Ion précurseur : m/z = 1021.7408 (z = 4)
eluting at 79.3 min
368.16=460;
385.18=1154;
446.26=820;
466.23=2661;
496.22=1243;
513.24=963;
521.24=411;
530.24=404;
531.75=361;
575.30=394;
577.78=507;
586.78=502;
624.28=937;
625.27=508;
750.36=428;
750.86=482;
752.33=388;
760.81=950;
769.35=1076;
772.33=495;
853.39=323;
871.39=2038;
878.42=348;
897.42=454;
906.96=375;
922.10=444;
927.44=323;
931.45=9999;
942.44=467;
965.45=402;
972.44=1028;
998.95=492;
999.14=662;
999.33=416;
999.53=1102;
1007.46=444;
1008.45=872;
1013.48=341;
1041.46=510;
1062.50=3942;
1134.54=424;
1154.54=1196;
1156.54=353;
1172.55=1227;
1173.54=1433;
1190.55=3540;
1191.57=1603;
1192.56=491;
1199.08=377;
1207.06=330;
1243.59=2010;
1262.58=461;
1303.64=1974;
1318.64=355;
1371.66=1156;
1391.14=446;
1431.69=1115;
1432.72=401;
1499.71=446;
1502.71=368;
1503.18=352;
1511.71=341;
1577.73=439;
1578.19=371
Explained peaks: 446.26 is y4, 575.30 is y5 +E, 931.45 is y8 +PQM, 466.23 is y8²⁺, 1062.50 is y9 +M, 531.75 is y9²⁺, 1190.55 is y10 +Q, 1303.64 is y11 +L, 1431.69 is y12 +Q, 496.22 is b4, 625.27 is b5 +E, 772.33 is b6 +F, 871.39 is b7 +V, 972.44 is b8 +T, 530.24 is b9²⁺ +S, 1172.55 is b10 +L, 586.78 is b10²⁺, 1243.59 is b11 +A, 1371.66 is b12 +Q, 1499.71 is b13 +Q, 750.36 is b13²⁺, 878.42 is b15²⁺ +QQ, 942.44 is b16²⁺ +Q, 1134.54 is b19²⁺ +QQQ, 1262.58 is b21²⁺ +QQ, 1173.54 is y10-NH3, 853.39 is b7-H2O, 1041.46 is b9-H2O, 521.24 is b9-H2O²⁺, 1154.54 is b10-H2O, 577.78 is b10-H2O²⁺, 1502.71 is b25-NH3²⁺, 385.18 is int QQQ, 513.24 is int QQQQ, 750.86 is b13²⁺ iso1
Proposed peptides:
  TQHEEFVTSLAQQQQQQQQQQQQLQMPQMEAEVK with an M+1 precursor - 85%
Formula: C170H272N52O61S2; Calculated mass: 4081.9222 Da; Intensity explained: 74%; Cleavages seen: 21 of 33; Order not shown by the fragments: T1-E4, P27-M29, A31-K34

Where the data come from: Organism: Homo sapiens. Recorded for this sample: strain: U2OS; treatment: hydroxyurea; time: 2 h; extract: His10-SUMO-2 conjugate purification (denaturing). The digesting enzyme was trypsin. Acquired with HCD fragmentation.